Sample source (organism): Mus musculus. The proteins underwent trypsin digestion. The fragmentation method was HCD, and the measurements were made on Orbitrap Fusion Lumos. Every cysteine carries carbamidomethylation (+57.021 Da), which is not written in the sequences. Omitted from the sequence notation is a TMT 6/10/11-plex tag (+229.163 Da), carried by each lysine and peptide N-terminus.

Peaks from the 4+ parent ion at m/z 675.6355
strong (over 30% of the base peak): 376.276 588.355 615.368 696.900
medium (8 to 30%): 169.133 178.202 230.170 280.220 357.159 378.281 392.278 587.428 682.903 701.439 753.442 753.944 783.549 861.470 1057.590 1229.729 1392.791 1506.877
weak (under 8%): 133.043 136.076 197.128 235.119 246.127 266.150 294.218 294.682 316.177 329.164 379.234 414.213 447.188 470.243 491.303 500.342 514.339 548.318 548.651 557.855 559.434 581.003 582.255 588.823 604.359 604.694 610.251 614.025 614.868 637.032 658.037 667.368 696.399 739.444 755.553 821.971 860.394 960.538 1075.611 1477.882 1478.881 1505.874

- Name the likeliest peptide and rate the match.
  KPVPFSDYIHPVCLPDK (0.99)

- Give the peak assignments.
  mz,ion
133.043,imm C(cam)
136.076,imm Y
169.133,int. PV-28
197.128,int. PV
230.170,whole tag
235.119,int. HP
294.218,b1^2
294.682,y3^2
357.159,int. PVC
376.276,y1
392.278,b3^2
414.213,int. YIH
447.188,int. PFSD
470.243,int. PVCL
491.303,y2
514.339,b5^2
548.318,b10^3
548.651,b10^3+i
557.855,b6^2
559.434,a1
587.428,b1
588.355,y3
588.823,y8-18^2
610.251,int. PFSDY
615.368,b7^2
696.900,b8^2
701.439,y4
753.442,b9^2
753.944,b9^2+i
755.553,a3
783.549,b3
821.971,b10^2
861.470,y5
960.538,y6
1057.590,y7
1229.729,b7
1392.791,b8
1477.882,a9
1478.881,a9+i
1505.874,b9
1506.877,b9+i

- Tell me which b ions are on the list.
  b1, b3, b5, b6, b7, b8, b9 and b10.

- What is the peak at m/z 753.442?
  The ion at m/z 753.442 is b9^2, corresponding to the first 9 residues (KPVPFSDYI), charge 2+.

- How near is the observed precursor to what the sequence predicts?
  The calculated m/z equals 675.6354; accordingly, the error equals +0.1 ppm.

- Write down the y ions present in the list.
  y1, y2, y3, y4, y5, y6 and y7.